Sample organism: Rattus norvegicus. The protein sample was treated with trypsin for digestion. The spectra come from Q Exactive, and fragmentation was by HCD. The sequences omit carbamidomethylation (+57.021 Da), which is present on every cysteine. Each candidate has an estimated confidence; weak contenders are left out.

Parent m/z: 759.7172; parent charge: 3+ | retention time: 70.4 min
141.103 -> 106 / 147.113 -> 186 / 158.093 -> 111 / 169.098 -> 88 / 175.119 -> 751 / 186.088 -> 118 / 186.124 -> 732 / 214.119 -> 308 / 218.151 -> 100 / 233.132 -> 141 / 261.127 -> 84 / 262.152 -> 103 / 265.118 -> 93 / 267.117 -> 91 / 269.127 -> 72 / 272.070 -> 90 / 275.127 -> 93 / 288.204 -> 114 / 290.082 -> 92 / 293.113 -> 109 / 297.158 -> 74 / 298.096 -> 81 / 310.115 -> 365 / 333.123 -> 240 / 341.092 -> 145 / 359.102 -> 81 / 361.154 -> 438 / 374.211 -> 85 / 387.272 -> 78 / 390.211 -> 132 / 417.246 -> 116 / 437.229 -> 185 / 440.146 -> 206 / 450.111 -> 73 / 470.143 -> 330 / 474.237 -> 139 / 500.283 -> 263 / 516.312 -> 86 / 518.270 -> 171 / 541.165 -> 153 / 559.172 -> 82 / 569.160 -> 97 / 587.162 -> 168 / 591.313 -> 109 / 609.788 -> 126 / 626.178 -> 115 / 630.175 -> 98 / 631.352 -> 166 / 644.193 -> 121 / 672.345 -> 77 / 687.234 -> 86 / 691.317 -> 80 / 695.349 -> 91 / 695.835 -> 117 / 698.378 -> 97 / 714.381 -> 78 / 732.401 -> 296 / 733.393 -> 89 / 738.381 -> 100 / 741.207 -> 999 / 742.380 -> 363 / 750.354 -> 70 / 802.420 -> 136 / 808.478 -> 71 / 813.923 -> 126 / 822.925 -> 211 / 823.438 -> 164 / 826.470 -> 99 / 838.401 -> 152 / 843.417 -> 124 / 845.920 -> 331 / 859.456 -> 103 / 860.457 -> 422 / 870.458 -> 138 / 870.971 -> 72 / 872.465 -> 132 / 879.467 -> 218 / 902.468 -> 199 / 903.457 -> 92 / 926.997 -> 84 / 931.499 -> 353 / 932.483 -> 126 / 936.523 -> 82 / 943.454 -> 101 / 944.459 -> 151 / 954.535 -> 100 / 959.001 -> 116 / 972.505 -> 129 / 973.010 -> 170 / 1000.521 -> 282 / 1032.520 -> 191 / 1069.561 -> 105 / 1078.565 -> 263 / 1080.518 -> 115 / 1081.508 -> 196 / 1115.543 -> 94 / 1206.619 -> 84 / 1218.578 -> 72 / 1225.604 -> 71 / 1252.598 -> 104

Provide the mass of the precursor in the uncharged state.
2276.130 Da, i.e. (m/z − 1.00728) × 3.

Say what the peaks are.
175.119 is y1+ +R, 500.283 is y4+ +PLD, 872.465 is y7+ +PM(ox)K, 1000.521 is y8+ +Q, 1115.543 is y9+ +D, 1252.598 is y10+ +H, 695.349 is y11++ +H, 845.920 is y14++ +STI, 902.468 is y15++ +L, 959.001 is y16++ +L, 1032.520 is y17++ +M(ox), 214.119 is b2+ +NV, 361.154 is b3+ +M(ox), 474.237 is b4+ +L, 158.093 is y1-NH3+, 936.523 is y8-CH4SO+, 813.923 is y14-CH4SO++, 870.458 is y15-CH4SO++, 297.158 is b3-CH4SO+, 186.124 is a2+, 374.211 is int(M(ox)LL)

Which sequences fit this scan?
NVM(ox)LLSTIHHDQPM(ox)KPLDR - 90%

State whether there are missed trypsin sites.
No missed sites.

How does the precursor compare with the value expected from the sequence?
Expected m/z 759.7208; deviation -4.7 ppm.